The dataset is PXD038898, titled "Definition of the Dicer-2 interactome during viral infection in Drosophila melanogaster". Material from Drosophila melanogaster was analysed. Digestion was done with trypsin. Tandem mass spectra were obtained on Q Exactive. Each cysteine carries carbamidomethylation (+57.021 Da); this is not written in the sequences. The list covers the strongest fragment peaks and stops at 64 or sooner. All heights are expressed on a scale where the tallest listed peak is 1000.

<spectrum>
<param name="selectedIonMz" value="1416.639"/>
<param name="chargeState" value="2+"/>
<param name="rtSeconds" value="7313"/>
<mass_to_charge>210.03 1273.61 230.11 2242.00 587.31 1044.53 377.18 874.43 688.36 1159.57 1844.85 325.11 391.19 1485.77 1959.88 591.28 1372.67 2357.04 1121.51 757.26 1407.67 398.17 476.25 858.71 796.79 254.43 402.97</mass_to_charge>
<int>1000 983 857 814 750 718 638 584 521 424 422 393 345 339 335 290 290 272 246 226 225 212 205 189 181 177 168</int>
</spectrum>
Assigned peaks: y3 +SER 391.19; y5 +PV 587.31; y6 +T 688.36; y8 +GE 874.43; y10 +GL 1044.53; y11 +D 1159.57; y12 +N 1273.61; y13 +V 1372.67; y14 +L 1485.77; y17 +DED 1844.85; y18 +D 1959.88; y21 +PNA 2242.00; y21^2 1121.51; y22 +D 2357.04; b2 +TQ 230.11; b3 +F 377.18; b4 +V 476.25; b5 +D 591.28; int. DPNA 398.17
Matches:
- TQFVDPNADDEDLVNDGLGETPVSER | 0.99
Modified residues: none
Theoretical neutral mass: 2831.2733 Da
Matched intensity: 78%
Bond coverage: 15 of 25
Order not shown by the fragments: T1-Q2, P6-A8, D10-D12, G17-L18, G19-E20, P22-V23, S24-R26